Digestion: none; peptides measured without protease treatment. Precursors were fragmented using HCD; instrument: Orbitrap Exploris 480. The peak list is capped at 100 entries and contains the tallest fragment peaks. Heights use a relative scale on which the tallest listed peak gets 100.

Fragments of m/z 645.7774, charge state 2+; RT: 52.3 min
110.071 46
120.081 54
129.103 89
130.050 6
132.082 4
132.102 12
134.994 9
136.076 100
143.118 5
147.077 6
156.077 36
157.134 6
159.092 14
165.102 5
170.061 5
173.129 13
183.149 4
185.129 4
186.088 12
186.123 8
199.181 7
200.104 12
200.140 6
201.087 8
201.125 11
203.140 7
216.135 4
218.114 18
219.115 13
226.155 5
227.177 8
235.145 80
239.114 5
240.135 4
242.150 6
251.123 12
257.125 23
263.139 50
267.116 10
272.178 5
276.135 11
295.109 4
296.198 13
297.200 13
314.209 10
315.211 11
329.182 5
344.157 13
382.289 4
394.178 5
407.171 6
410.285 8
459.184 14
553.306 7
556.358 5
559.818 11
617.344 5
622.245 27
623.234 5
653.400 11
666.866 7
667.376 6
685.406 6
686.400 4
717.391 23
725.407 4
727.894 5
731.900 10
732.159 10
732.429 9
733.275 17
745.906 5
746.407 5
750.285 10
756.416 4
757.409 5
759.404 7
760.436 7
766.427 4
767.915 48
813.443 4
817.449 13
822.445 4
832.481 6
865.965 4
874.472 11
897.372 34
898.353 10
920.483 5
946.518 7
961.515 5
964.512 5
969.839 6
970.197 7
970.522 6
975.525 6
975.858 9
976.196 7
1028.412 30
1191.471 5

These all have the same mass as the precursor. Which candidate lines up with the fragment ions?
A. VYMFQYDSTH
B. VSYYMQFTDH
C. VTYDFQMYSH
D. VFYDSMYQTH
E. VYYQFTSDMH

Option: A; peptide: VYMFQYDSTH. Matches among the b and y ions: 10 for A, 2 for B, 3 for C, 3 for D and 4 for E.

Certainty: 0.99
Peak labels: 110.071 (immonium H), 120.081 (immonium F), 136.076 (immonium Y), 156.077 (y1), 235.145 (a2), 239.114 (y2-H2O), 257.125 (y2), 263.139 (b2), 267.116 (internal YM-CO), 276.135 (internal FQ), 295.109 (internal YM), 344.157 (y3), 394.178 (b3), 407.171 (internal MFQ), 459.184 (y4), 622.245 (y5), 733.275 (y6-NH3), 897.372 (y7), 1028.412 (y8), 1191.471 (y9)